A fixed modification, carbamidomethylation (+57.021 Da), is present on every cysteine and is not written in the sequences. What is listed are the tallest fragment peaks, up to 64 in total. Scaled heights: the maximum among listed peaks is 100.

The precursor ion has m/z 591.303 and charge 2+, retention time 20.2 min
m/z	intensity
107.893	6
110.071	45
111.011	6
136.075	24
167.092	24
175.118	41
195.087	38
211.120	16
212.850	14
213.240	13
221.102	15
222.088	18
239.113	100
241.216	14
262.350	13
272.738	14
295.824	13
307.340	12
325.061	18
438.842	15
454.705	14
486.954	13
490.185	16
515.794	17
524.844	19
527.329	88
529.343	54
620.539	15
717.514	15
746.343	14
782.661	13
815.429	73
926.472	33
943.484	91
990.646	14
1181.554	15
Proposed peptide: THQNGDLQIR
Posterior probability: 0.90
Modified residues: none | Chemical formula: C48H80N18O17 | Theoretical neutral mass: 1180.5949 Da | Backbone bonds with an ion: 4 of 9 | Observed mass: 1180.591 Da
Marked peaks:
mz,ion
110.071,immonium H
175.118,y1
211.120,a2
221.102,b2-H2O
239.113,b2
529.343,y4
815.429,y7
926.472,y8-NH3
943.484,y8

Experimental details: Fragment ions were generated by HCD. These are synthetic peptides, not a digest.